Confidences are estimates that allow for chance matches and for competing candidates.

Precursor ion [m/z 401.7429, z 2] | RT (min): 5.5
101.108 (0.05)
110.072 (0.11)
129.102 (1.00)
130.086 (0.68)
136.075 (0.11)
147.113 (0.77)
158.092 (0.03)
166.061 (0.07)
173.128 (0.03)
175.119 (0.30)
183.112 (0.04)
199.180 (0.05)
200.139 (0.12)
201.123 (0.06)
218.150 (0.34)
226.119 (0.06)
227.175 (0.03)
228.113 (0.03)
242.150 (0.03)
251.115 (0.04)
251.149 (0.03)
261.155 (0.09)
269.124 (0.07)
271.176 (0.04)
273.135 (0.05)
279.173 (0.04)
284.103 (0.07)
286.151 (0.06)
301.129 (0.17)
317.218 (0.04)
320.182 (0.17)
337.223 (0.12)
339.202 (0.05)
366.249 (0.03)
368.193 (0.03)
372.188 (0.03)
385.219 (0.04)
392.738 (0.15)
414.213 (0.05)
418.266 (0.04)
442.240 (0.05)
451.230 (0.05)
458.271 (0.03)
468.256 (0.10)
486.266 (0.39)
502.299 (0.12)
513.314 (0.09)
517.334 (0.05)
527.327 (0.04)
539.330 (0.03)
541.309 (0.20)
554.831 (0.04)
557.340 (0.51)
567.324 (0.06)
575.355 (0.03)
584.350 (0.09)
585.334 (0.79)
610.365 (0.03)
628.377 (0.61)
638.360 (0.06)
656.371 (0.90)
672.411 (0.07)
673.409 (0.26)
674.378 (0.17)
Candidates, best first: {"ERVTVAK": "99%"}
Precursor mass error: +0.5 ppm; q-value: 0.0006; From protein: Serine/threonine-protein kinase 38-like (STK38L, Q9Y2H1); Taxon: Homo sapiens; Order not shown by the fragments: none
Assigned peaks: Imm-K at 101.108, y1-H2O at 129.102, y1-NH3 at 130.086, y1 at 147.113, y2-H2O at 200.139, y2-NH3 at 201.123, y2 at 218.150, b2-NH3 at 269.124, b2 at 286.151, y3 at 317.218, y6^2 at 337.223, b3-NH3 at 368.193, b3 at 385.219, parent-H2O^2 at 392.738, y4 at 418.266, a4 at 458.271, b4-H2O at 468.256, b4 at 486.266, y5 at 517.334, a5 at 557.340, b5-H2O at 567.324, b5 at 585.334, a6 at 628.377, b6-H2O at 638.360, b6 at 656.371

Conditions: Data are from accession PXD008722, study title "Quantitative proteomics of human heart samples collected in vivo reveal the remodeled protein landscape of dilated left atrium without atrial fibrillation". The sample analysed here came from Homo sapiens. The protein sample was treated with trypsin for digestion. Instrument: Q Exactive; fragmentation: HCD.